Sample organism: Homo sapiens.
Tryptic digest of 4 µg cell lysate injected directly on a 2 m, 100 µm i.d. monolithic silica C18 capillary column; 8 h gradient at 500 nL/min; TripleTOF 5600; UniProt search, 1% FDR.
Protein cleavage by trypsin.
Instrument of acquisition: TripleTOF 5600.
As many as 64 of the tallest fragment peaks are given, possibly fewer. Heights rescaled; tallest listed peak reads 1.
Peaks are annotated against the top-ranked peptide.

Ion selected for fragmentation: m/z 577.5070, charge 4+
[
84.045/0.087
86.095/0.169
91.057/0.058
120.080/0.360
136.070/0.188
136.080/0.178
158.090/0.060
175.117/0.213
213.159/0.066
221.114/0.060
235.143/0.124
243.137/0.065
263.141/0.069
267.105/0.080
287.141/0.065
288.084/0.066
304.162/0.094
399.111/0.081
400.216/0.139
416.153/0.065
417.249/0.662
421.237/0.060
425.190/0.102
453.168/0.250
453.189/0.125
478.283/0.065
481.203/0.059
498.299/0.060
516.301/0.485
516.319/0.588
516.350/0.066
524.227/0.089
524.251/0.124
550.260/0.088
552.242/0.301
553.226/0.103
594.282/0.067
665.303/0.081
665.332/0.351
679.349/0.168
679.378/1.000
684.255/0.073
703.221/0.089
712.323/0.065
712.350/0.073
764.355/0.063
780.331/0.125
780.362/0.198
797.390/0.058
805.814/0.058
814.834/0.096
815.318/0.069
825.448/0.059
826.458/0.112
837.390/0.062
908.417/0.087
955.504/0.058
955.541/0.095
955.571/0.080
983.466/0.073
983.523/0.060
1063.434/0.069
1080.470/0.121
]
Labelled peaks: 84.045 is Imm-E-H2O, 86.095 is Imm-L/I, 120.080 is Imm-F, 158.090 is y1-NH3, 175.117 is y1, 243.137 is internal IE, 263.141 is internal YV, 287.141 is y2-NH3, 288.084 is internal GDD, 304.162 is y2, 400.216 is y3-NH3, 417.249 is y3, 453.168 is b4, 498.299 is y4-H2O, 516.319 is y4, 524.251 is a5, 552.242 is b5, 665.332 is b6, 679.378 is y5, 764.355 is y13^2, 780.362 is b7, 805.814 is b15-H2O^2, 814.834 is b15^2, 826.458 is y6, 908.417 is b8, 1063.434 is b10-NH3, 1080.470 is b10
Best candidate: ADEHVIDQGDDGDNFYVIER (99%)
Modified residues: none
Monoisotopic mass: 2306.0087 Da
Mass error: -4.3 ppm
Intensity explained: 61%
Residues whose order the peaks leave open: A1-H4, G9-D10, D11-N14